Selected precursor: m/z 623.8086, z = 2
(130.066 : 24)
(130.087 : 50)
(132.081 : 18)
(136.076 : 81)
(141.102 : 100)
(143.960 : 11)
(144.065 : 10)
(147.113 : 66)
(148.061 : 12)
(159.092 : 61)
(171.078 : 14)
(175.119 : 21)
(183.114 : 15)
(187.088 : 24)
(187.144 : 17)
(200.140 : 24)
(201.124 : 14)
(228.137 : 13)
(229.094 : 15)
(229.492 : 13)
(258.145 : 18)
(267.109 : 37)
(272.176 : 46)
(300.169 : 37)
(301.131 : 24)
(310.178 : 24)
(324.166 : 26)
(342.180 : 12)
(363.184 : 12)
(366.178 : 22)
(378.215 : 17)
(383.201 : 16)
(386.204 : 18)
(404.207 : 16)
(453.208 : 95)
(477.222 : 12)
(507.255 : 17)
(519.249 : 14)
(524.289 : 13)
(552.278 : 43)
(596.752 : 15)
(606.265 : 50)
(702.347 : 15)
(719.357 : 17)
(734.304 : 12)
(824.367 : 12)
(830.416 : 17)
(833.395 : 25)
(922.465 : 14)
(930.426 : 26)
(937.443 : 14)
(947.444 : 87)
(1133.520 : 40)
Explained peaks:
- y1, 147.113
- y3, 404.207
- y4, 519.249
- y5, 606.265
- y6, 719.357
- y7, 833.395
- y8, 947.444
- y9, 1133.520
- b2, 300.169
- y1-NH3, 130.087
- y2-NH3, 258.145
- y3-H2O, 386.204
- y8-NH3, 930.426
- a2, 272.176
- W immonium, 159.092
Suggested sequence: IWNNLSDEQK (prob. 0.99)
PTMs: none
Molecular formula: C54H83N15O19
Calculated mass: 1245.5990 Da
Explained intensity: 39%
Backbone bonds with an ion: 8 of 9
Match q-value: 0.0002

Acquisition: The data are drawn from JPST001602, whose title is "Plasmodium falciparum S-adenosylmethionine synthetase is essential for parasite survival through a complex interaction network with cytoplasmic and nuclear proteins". The digest was prepared with trypsin. The peptide ions were fragmented by HCD.